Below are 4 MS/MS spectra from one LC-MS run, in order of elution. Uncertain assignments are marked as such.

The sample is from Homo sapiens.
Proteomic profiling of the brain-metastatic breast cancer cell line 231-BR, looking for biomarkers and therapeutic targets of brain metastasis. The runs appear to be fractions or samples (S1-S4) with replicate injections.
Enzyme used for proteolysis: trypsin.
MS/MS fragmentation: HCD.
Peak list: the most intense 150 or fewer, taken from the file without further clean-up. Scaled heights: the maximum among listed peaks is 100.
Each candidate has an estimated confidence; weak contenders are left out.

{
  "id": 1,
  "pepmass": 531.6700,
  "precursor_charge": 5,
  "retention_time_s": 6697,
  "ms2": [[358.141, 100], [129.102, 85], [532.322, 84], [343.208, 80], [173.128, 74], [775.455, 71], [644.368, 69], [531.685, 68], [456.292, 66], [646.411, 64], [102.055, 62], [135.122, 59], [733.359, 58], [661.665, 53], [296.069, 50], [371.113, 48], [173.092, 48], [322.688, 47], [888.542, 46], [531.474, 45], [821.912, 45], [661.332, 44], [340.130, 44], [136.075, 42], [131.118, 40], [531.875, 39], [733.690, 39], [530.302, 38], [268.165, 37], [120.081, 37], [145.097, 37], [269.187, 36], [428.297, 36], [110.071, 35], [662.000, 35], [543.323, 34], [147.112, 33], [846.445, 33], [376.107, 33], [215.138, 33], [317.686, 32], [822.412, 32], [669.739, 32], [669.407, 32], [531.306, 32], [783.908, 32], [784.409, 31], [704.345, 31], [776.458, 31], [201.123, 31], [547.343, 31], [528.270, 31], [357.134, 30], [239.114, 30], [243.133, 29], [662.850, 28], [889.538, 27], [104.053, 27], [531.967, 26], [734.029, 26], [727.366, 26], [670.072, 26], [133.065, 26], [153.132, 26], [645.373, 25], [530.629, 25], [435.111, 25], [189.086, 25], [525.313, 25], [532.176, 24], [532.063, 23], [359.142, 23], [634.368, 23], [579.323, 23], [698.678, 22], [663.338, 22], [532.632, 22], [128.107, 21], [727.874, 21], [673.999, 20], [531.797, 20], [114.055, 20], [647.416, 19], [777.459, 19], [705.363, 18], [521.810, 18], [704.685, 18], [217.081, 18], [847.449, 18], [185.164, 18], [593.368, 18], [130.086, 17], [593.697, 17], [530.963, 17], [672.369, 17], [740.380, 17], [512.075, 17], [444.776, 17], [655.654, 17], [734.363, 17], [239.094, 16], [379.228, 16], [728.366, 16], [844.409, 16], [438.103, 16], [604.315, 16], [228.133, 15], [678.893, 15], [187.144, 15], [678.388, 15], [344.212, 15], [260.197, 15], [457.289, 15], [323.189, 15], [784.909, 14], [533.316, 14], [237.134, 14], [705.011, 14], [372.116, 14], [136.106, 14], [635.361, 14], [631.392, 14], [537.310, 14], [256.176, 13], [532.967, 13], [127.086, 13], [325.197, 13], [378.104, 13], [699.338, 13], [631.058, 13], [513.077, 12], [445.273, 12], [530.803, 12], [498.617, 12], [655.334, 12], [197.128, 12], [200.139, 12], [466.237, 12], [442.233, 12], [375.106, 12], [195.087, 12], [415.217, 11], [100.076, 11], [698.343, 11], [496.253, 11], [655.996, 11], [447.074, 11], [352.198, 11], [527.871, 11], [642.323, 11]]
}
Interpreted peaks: y1 at 147.112, y4 at 537.310, y5 at 634.368, y5(2+) at 317.686, y10(2+) at 662.850, y10(3+) at 442.233, y11(2+) at 727.366, y12(2+) at 783.908, y15(3+) at 642.323, y16(3+) at 661.332, y17(3+) at 704.345, y18(3+) at 733.359, b2 at 256.176, b3 at 343.208, b4 at 456.292, b5 at 543.323, b6 at 672.369, b8 at 844.409, b17(3+) at 673.999, y1-H2O at 129.102, y1-NH3 at 130.086, b2-NH3(2+) at 120.081, b3-H2O at 325.197, b5-H2O at 525.313, b6-NH3 at 655.334, a4 at 428.297, a6 at 644.368, prec-H2O(5+) at 527.871, prec(5+) at 531.474, immonium E at 102.055, immonium Y at 136.075, b3 iso1 at 344.212, a6 iso1 at 645.373, y16(3+) iso1 at 661.665, y16(3+) iso2 at 662.000, y17(3+) iso1 at 704.685, y11(2+) iso1 at 727.874, y18(3+) iso1 at 733.690, y18(3+) iso2 at 734.029, y18(3+) iso3 at 734.363, y12(2+) iso1 at 784.409, y12(2+) iso2 at 784.909
Matches:
- RVSISEGDDKIEYRAWNPFRSK at M+1: 65%
- RVSISEGDDKIEYRAWN[Deamidated]PFRSK: 20%
The 1 Da shift has two readings: isotope or deamidation.

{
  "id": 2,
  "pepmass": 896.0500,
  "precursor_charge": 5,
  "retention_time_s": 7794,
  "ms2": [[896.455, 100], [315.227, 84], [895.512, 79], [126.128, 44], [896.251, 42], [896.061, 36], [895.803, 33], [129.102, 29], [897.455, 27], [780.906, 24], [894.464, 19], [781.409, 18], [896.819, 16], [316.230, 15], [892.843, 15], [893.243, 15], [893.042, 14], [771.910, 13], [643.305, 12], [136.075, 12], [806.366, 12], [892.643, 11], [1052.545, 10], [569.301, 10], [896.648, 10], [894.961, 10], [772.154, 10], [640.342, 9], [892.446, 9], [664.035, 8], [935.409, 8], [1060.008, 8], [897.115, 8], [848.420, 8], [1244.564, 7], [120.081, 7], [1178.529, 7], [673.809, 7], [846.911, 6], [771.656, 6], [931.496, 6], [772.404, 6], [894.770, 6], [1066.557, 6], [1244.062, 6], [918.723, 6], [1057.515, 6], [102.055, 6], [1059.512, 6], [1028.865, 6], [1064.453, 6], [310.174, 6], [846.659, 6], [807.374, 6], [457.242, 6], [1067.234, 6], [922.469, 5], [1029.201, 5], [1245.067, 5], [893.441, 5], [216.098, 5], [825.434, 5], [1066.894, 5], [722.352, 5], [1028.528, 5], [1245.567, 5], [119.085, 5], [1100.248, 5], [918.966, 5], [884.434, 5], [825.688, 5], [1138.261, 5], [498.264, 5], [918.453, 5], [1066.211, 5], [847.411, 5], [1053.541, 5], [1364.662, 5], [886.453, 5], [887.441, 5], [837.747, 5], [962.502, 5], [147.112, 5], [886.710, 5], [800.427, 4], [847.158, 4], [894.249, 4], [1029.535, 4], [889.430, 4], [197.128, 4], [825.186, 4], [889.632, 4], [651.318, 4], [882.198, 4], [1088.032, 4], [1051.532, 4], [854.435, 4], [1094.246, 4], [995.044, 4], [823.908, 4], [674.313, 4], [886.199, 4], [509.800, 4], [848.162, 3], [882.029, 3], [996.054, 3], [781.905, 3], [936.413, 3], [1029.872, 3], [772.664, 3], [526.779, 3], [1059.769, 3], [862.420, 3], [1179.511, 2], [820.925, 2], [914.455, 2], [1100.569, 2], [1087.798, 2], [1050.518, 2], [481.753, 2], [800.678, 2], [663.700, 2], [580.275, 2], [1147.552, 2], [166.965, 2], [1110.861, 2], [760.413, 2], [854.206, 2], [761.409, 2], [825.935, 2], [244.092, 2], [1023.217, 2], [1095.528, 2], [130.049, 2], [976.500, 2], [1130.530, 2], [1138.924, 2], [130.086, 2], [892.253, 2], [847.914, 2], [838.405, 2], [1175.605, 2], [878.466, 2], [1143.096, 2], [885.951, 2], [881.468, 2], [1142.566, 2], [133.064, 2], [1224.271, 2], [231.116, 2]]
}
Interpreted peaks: y1 at 147.112, y2 at 310.174, y3 at 457.242, y5 at 643.305, y6 at 806.366, y7 at 935.409, y8 at 1064.453, y20(2+) at 1244.062, b8(2+) at 509.800, b16(2+) at 995.044, b16(3+) at 663.700, b25(3+) at 1028.528, y1-H2O at 129.102, y1-NH3 at 130.086, prec-H2O(5+) at 892.253, prec-NH3(5+) at 892.446, immonium E at 102.055, immonium F at 120.081, immonium Y at 136.075, b16(3+) iso1 at 664.035, y6 iso1 at 807.374, prec-NH3(5+) iso1 at 892.643, prec-NH3(5+) iso2 at 892.843, prec-NH3(5+) iso3 at 893.042, y7 iso1 at 936.413, b25(3+) iso1 at 1028.865, b25(3+) iso2 at 1029.201, b25(3+) iso3 at 1029.535, y20(2+) iso1 at 1244.564, y20(2+) iso2 at 1245.067, y20(2+) iso3 at 1245.567
Matches:
- KIKEKYIDQEELNKTKPIWTRNPDDITNEEYGEFYK at M+1: 35%
- KIKEKYIDQEELN[Deamidated]KTKPIWTRNPDDITNEEYGEFYK: 30%
- KIKEKYIDQ[Deamidated]EELNKTKPIWTRNPDDITNEEYGEFYK: 15%

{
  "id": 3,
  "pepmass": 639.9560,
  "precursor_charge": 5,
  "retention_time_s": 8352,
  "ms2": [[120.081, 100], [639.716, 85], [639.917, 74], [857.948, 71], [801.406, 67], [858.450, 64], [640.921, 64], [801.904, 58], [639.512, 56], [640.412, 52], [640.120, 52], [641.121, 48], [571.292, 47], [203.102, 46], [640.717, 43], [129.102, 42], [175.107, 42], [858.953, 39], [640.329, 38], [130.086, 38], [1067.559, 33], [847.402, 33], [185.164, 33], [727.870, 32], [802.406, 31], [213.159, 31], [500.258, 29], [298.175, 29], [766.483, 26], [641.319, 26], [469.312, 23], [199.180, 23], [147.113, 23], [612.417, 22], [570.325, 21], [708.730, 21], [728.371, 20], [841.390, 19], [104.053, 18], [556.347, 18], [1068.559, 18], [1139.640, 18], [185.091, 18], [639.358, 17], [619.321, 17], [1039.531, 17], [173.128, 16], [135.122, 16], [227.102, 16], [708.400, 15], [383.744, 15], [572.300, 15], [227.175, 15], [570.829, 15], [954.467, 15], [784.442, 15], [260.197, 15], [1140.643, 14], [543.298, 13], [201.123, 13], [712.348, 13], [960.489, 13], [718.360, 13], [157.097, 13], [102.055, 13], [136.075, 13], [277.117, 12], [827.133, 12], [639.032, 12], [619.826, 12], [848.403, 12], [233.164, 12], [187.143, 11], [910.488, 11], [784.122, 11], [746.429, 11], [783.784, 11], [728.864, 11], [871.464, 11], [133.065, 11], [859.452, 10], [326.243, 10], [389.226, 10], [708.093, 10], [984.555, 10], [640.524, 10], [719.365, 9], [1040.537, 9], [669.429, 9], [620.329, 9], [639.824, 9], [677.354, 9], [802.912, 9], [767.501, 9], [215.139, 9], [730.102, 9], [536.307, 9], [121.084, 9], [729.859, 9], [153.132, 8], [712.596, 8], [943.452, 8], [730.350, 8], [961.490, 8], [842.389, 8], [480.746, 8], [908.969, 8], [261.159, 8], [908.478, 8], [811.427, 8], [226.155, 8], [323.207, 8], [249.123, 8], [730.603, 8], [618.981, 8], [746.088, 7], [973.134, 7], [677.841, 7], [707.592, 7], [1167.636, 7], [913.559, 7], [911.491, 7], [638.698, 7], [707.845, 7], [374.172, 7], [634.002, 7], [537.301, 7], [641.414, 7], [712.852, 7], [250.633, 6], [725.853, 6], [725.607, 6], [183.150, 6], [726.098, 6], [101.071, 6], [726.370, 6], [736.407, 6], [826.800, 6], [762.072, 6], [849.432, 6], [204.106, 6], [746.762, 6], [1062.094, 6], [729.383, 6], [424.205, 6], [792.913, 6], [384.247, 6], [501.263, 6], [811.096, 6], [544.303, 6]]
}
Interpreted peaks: y1 at 147.113, y4 at 469.312, y5 at 556.347, y6 at 669.429, y7 at 766.483, y7(2+) at 383.744, y8 at 913.559, y10 at 1139.640, y10(2+) at 570.325, y19(2+) at 1062.094, y19(3+) at 708.400, y20(3+) at 746.088, y21(3+) at 783.784, y22(3+) at 826.800, b5 at 500.258, b5(2+) at 250.633, b6 at 571.292, b7 at 718.360, b8 at 847.402, b8(2+) at 424.205, b9 at 960.489, b9(2+) at 480.746, y1-H2O at 129.102, y1-NH3 at 130.086, b9-NH3 at 943.452, b13-NH3(2+) at 677.354, a6 at 543.298, int LSP at 298.175, int PPK at 323.207, int PEF at 374.172, immonium Q at 101.071, immonium E at 102.055, immonium F at 120.081, immonium F iso1 at 121.084, y7(2+) iso1 at 384.247, b5 iso1 at 501.263, a6 iso1 at 544.303, y10(2+) iso1 at 570.829, b6 iso1 at 572.300, y19(3+) iso1 at 708.730, b7 iso1 at 719.365, y21(3+) iso1 at 784.122, y22(3+) iso1 at 827.133, b8 iso1 at 848.403, b9 iso1 at 961.490, y10 iso1 at 1140.643
Matches:
- RASGQAFELILSPRSKESVPEFPLSPPKK: 90%

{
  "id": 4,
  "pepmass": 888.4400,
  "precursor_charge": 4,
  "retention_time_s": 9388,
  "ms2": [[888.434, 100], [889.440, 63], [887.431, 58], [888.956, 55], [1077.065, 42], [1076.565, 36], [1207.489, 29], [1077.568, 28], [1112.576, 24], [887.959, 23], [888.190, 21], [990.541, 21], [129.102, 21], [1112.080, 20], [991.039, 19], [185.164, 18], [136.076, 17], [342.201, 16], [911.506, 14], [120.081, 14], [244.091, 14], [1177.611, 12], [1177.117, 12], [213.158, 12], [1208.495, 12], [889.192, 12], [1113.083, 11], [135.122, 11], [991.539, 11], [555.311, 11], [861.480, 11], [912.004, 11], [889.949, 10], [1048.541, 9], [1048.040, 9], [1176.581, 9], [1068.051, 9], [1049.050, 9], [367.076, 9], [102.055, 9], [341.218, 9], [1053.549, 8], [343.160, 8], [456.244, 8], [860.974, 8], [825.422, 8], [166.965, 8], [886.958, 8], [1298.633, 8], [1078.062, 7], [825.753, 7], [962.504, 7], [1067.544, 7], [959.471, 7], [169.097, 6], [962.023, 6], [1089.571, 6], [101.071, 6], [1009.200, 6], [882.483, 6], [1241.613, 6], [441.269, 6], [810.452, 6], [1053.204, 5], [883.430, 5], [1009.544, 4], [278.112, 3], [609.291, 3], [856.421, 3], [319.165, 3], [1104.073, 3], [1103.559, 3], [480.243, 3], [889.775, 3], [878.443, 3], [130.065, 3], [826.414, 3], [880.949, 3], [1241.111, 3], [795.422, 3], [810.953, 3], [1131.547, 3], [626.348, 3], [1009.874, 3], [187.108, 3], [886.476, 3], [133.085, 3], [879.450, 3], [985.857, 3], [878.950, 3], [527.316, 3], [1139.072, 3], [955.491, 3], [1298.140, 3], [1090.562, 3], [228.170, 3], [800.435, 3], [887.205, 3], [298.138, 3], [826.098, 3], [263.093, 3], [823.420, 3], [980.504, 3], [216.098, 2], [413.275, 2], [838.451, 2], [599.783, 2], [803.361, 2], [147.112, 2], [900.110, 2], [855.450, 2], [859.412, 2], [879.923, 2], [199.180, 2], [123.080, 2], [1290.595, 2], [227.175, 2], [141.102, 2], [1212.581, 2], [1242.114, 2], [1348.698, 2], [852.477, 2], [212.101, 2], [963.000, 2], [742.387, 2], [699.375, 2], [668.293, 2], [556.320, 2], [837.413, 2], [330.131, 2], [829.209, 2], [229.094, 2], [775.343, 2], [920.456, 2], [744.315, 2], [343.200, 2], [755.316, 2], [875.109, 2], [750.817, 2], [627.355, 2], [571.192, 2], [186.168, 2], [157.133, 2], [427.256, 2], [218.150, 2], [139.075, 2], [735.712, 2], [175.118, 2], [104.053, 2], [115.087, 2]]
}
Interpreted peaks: y1 at 147.112, y4 at 480.243, y5 at 609.291, y15(2+) at 810.452, y16(2+) at 860.974, y17(2+) at 911.506, y18(2+) at 962.023, y19(2+) at 990.541, y20(2+) at 1048.040, y21(2+) at 1076.565, y22(2+) at 1112.080, y23(2+) at 1176.581, y24(2+) at 1241.111, y25(2+) at 1298.633, b2 at 213.158, b3 at 341.218, b4 at 456.244, b5 at 555.311, b6 at 626.348, b9 at 955.491, y1-H2O at 129.102, y16-NH3(2+) at 852.477, y21-H2O(2+) at 1067.544, y22-NH3(2+) at 1103.559, b8-NH3 at 837.413, a2 at 185.164, a5 at 527.316, prec(4+) at 888.434, int AGD at 244.091, int EEA at 330.131, int VQD at 343.160, immonium Q at 101.071, immonium E at 102.055, immonium F at 120.081, a2 iso1 at 186.168, b6 iso1 at 627.355, y15(2+) iso1 at 810.953, y16(2+) iso1 at 861.480, y17(2+) iso1 at 912.004, y19(2+) iso1 at 991.039, y19(2+) iso2 at 991.539, y20(2+) iso1 at 1048.541, y20(2+) iso2 at 1049.050, y21-H2O(2+) iso1 at 1068.051, y21(2+) iso1 at 1077.065, y21(2+) iso2 at 1077.568, y21(2+) iso3 at 1078.062, y22(2+) iso1 at 1112.576, y22(2+) iso2 at 1113.083, y24(2+) iso1 at 1241.613, y24(2+) iso2 at 1242.114
Matches:
- LVQDVANNTN[Deamidated]EEAGDGTTTATVLARSIAKEGFEK: 60%
- LVQDVANN[Deamidated]TNEEAGDGTTTATVLARSIAKEGFEK: 15%
- LVQDVAN[Deamidated]NTNEEAGDGTTTATVLARSIAKEGFEK: 15%
- LVQDVANNTNEEAGDGTTTATVLARSIAKEGFEK at M+1: 5%